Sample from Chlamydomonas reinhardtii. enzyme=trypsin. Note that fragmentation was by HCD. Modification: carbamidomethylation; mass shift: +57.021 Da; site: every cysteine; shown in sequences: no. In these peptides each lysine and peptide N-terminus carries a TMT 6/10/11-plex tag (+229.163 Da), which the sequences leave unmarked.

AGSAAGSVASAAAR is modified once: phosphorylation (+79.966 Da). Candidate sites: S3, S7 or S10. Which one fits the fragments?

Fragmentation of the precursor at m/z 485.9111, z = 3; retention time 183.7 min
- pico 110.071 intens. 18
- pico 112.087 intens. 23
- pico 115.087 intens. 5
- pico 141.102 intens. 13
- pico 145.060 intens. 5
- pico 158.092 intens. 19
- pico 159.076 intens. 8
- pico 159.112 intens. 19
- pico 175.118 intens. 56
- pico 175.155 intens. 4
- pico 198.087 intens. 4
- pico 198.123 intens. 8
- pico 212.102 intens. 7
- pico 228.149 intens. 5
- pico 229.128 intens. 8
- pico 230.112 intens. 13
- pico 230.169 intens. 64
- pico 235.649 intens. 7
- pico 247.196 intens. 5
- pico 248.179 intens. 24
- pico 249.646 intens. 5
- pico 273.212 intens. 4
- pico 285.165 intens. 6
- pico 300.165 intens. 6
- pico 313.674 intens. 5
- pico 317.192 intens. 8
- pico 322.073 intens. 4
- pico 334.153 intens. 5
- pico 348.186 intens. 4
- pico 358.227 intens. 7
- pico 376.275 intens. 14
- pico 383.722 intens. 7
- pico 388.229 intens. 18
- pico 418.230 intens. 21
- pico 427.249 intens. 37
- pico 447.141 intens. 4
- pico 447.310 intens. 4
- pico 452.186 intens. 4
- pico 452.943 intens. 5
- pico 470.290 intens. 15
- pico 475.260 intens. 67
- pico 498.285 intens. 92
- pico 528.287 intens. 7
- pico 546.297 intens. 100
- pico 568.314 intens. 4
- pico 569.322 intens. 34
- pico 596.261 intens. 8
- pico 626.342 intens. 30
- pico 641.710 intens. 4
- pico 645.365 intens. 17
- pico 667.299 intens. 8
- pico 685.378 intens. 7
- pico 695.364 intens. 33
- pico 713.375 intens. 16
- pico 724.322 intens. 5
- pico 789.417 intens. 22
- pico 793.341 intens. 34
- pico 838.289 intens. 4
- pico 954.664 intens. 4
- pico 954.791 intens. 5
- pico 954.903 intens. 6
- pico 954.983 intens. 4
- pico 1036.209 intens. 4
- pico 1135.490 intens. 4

The modification sits at S3, so the peptide is AGS(ph)AAGSVASAAAR. Agreement with b4 at 596.261, b5 at 667.299 and y9 at 789.417 is found for S3 but not for S7. S3 fits y5 at 475.260, y6 at 546.297 and y9 at 789.417; the alternative, S10, fails to.

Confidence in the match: near certain
Peak assignments:
immonium R-NH3 112.087
int(GS) 145.060
y1-NH3 158.092
int(AS) 159.076
y1 175.118
int(ASA-H2O) 212.102
y2-NH3 229.128
int(ASA) 230.112
whole tag 230.169
a1 273.212
y3-NH3 300.165
y3 317.192
b2 358.227
y4 388.229
b3-H3PO4 427.249
y5 475.260
b4-H3PO4 498.285
y6-H2O 528.287
y6 546.297
b5-H3PO4 569.322
b4 596.261
b6-H3PO4 626.342
y7 645.365
b5 667.299
b7-H3PO4 713.375
b6 724.322
y9 789.417
b7-H2O 793.341